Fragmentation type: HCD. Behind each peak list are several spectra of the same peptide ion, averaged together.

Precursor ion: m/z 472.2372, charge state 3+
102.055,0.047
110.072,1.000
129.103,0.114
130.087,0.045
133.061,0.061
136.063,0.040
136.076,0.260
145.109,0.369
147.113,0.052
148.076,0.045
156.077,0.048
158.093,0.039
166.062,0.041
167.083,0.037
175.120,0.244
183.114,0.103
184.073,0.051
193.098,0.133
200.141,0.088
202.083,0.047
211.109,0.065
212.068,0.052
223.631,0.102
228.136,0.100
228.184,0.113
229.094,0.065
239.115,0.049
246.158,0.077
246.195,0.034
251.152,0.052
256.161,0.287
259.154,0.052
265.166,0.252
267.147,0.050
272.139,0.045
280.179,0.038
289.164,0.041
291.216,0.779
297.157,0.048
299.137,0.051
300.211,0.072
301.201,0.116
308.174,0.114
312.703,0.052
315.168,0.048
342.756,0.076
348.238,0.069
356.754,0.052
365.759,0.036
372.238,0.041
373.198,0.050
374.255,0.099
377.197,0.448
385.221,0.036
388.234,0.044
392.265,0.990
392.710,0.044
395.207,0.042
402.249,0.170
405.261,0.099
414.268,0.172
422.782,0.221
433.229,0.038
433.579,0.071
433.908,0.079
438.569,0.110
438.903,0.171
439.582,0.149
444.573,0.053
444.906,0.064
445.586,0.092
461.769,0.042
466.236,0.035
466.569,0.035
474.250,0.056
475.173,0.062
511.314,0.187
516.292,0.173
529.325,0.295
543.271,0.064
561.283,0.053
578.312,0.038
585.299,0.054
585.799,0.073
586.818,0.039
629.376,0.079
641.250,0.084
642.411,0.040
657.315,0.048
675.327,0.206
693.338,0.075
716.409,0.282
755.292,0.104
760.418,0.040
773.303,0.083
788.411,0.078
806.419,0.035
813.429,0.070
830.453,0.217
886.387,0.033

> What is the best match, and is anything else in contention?
[iTRAQ4plex]-YS[Phospho]PSNLHTK[iTRAQ4plex]
Probability: 98%

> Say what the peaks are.
Imm-H: 110.07
Imm-Y: 136.08
whole tag: 145.11
int(SN-H2O): 184.07
int(NL-CO): 200.14
int(SN): 202.08
int(NL): 228.14
int(HT): 239.12
int(LH): 251.15
y3-H2O++: 256.16
y3++: 265.17
a1: 280.18
y1: 291.22
int(SNL-H2O): 297.16
int(PSN): 299.14
b1: 308.17
y4-H2O++: 312.70
int(SNL): 315.17
y2-H2O: 374.26
b2-H3PO4: 377.20
y2: 392.27
parent-H3PO4+++: 439.58
y7-H2O++: 461.77
parent-H2O+++: 466.24
parent-NH3+++: 466.57
b3-H3PO4: 474.25
b2: 475.17
y3-H2O: 511.31
y3: 529.33
b4-H3PO4: 561.28
b4-H2O: 641.25
y4: 642.41
b5-H3PO4: 675.33
b5-H2O: 755.29
b5: 773.30
b6-H3PO4: 788.41
b6: 886.39

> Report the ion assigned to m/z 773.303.
The peak at m/z 773.303 belongs to b5, i.e. the first 5 residues (YSPSN), charge 1+.

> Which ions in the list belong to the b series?
b1, b2, b5 and b6.

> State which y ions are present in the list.
y1, y2, y3 and y4.